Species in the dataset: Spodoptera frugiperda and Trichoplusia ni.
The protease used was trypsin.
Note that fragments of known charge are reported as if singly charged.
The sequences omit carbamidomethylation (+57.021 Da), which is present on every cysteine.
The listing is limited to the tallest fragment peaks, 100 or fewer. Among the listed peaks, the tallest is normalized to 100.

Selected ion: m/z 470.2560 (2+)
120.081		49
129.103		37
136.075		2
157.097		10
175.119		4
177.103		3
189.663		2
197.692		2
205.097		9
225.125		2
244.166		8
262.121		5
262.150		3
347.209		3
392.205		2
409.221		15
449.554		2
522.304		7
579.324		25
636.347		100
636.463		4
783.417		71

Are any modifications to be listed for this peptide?
No.

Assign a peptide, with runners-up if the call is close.
1. GVFGGLFSR (prob. 0.99)

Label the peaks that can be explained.
- imm(F), 120.08
- a2, 129.10
- b2, 157.10
- y1, 175.12
- int FG-CO, 177.10
- int FG, 205.10
- int FGG, 262.12
- y2, 262.15
- y3, 409.22
- y4, 522.30
- y5, 579.32
- y6, 636.35
- y7, 783.42

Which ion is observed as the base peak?
That's y6 at m/z 636.347, in other words the last 6 residues (GGLFSR), charge 1+.

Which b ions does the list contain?
b2.